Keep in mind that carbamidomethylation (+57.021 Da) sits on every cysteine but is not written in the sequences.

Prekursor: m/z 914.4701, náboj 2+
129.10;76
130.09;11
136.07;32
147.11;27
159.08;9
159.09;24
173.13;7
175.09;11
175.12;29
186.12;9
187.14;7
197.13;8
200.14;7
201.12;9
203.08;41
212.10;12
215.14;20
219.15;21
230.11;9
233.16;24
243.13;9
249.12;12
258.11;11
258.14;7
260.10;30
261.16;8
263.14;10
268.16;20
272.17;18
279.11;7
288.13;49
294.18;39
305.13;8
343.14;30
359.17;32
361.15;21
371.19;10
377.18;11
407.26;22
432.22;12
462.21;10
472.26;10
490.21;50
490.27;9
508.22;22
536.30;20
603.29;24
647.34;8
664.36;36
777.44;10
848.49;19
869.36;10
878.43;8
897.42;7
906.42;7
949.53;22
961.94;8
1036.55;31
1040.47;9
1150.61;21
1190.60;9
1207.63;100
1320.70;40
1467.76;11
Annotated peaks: 147.11 (y1); 294.18 (y2); 407.26 (y3); 536.30 (y4); 664.36 (y5); 777.44 (y6); 848.49 (y7); 949.53 (y8); 1036.55 (y9); 1150.61 (y10); 1207.63 (y11); 1320.70 (y12); 1467.76 (y13); 203.08 (b2); 260.10 (b3); 361.15 (b4); 508.22 (b5); 129.10 (y1-H2O); 130.09 (y1-NH3); 647.34 (y5-NH3); 1190.60 (y11-NH3); 343.14 (b4-H2O); 490.21 (b5-H2O); 603.29 (b6-H2O); 175.09 (a2); 159.08 (int(GT)); 212.10 (int(AGT-H2O)); 215.14 (int(EL-CO)); 230.11 (int(AGT)); 233.16 (int(FI-CO)); 243.13 (int(EL)); 249.12 (int(TF)); 258.11 (int(QE)); 261.16 (int(FI)); 371.19 (int(IQE)); 377.18 (int(AGTF)); 432.22 (int(FIGN))
Likeliest peptide: MAGTFIGNSTAIQELFK (99%)
Modified residues: none
Formula: C82H130N20O25S
Mass error: +1.1 ppm
Cleavages seen: 15 of 16
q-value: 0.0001
Residues the ladder does not order: M1-A2

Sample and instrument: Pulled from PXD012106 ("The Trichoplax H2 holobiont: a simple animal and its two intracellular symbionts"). Taxon: Trichoplax sp. H2. Sample details: material: whole animals. The sample was digested using trypsin. Instrument and fragmentation method: Q Exactive, HCD.